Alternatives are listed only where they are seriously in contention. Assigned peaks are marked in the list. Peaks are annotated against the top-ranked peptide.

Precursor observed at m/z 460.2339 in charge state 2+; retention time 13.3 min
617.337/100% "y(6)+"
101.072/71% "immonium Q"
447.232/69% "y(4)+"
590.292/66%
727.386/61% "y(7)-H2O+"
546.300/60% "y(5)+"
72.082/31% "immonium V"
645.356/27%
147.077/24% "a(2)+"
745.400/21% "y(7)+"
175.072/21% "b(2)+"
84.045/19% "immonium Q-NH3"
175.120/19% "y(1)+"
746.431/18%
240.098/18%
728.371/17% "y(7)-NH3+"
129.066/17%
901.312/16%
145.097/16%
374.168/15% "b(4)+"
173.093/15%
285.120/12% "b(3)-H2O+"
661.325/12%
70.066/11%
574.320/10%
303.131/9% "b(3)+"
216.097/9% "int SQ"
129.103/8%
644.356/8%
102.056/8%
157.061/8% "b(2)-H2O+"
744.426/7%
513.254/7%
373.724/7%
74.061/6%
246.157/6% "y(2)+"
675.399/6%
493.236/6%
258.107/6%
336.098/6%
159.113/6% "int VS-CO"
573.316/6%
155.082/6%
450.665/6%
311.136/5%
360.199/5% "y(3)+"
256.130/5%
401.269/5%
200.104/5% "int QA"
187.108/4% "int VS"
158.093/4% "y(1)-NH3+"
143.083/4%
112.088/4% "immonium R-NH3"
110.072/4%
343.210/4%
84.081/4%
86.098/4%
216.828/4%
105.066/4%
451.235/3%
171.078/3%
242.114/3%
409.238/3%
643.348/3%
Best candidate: SSQAVSNAR
Estimated probability: 99%
Competing matches: -
PTMs: none; Theoretical neutral mass: 918.4519 Da; Explained intensity: 62%; Cleavages seen: 7 of 8; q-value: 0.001; Protein match: Glyoxalase domain-containing protein 4 (GLOD4, Q9HC38); Neutral mass: 918.453 Da; Order not shown by the fragments: none

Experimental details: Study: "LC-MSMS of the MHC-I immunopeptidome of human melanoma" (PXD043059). organism=Homo sapiens. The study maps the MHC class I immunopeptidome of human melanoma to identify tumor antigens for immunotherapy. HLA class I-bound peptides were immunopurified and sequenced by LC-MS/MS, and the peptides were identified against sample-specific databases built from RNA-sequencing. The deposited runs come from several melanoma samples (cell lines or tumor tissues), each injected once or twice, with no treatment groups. The sample: extract: MHC class I immunoprecipitated peptides. Digestion protocol: none (no protease). Instrument for these spectra: orbitrap.